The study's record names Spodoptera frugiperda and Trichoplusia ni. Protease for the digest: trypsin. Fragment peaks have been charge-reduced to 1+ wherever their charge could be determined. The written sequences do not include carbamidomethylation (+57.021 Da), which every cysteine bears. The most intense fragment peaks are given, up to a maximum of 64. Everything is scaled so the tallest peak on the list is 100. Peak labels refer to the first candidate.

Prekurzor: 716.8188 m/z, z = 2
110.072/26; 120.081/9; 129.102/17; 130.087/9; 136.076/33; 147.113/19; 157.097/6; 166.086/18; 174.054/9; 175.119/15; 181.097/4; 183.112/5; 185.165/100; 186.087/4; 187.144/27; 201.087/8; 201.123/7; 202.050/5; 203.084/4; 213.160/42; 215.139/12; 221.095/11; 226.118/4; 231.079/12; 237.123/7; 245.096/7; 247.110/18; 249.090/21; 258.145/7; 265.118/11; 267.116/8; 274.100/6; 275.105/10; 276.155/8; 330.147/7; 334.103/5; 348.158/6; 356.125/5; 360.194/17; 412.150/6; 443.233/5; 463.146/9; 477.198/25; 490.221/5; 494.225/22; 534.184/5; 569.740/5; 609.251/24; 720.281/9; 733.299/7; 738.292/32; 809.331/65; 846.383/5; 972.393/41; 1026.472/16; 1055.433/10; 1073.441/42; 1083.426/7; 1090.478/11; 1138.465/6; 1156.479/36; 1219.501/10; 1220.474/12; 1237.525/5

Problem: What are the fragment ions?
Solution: {"y1 +K": 147.11, "y2 +E": 276.16, "y3 +W(diox)": 494.23, "y4 +D": 609.25, "y5 +E": 738.29, "y6 +A": 809.33, "y7 +Y": 972.39, "y8 +T": 1073.44, "y9 +M(ox)": 1220.47, "b2 +IV": 213.16, "b3 +M(ox)": 360.19, "y1-H2O": 129.10, "y1-NH3": 130.09, "y2-H2O": 258.15, "y3-NH3": 477.20, "y5-H2O": 720.28, "y8-H2O": 1055.43, "y9-CH4SO": 1156.48, "b4-H2O": 443.23, "a2": 185.17, "int(AE)": 201.09, "int(M(ox)T-CO)": 221.10, "int(M(ox)T-H2O)": 231.08, "int(TY-CO)": 237.12, "int(VM(ox))": 247.11, "int(M(ox)T)": 249.09, "int(TY)": 265.12, "int(VM(ox)T-H2O)": 330.15, "int(DW(diox))": 334.10, "int(VM(ox)T)": 348.16, "int(M(ox)TY)": 412.15, "int(EDW(diox))": 463.15, "int(AEDW(diox))": 534.18, "imm Y": 136.08}

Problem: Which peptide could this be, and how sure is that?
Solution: IVM(ox)TYAEDW(diox)EK, 90%

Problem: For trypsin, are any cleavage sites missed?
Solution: No missed cleavages.

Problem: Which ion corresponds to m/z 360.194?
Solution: For m/z 360.194, the assignment is b3: the first 3 residues (IVM), charge 1+.